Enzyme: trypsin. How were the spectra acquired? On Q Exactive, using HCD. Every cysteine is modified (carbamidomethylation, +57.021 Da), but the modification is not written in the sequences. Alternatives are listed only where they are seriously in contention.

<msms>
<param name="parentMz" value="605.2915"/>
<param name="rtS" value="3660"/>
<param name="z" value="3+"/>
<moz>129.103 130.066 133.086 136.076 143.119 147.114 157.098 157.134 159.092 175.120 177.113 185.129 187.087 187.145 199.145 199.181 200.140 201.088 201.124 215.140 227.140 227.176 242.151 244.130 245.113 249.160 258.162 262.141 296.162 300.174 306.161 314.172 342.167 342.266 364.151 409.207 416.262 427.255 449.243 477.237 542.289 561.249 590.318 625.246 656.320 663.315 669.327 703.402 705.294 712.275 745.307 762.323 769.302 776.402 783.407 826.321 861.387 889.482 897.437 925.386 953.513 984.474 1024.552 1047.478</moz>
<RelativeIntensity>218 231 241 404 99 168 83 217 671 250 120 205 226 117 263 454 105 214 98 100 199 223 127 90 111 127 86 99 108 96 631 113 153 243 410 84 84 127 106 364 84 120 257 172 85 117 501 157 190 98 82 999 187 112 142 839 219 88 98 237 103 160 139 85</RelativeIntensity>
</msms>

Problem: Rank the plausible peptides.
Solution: IIAEYIWVGGSGM[Oxidation]DMR
How sure: 98%

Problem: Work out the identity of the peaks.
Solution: 136.08 = Imm-Y | 159.09 = Imm-W | 175.12 = y_1+ | 199.18 = a_2+ | 227.18 = b_2+ | 296.16 = int IAE-H2O | 306.16 = y_2+ | 314.17 = int IAE | 364.15 = int AEY | 427.26 = b_4+ | 477.24 = int IAEY | 561.25 = y_5-CH4SO+ | 590.32 = b_5+ | 625.25 = y_5+ | 703.40 = b_6+ | 712.28 = y_6+ | 762.32 = y_8-CH4SO+ | 769.30 = y_7+ | 826.32 = y_8+ | 861.39 = y_9-CH4SO+ | 889.48 = b_7+ | 925.39 = y_9+

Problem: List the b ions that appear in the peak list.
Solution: b2, b4, b5, b6 and b7.

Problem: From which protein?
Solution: Glutamine synthetase cytosolic isozyme 1-1 (GLN1-1, Q56WN1, Arabidopsis thaliana), residues 19 to 34; number of other genes with the same peptide: 4.

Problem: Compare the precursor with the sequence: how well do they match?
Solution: The calculated m/z equals 605.2919; accordingly, the error equals -0.7 ppm.

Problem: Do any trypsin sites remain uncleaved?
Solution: No.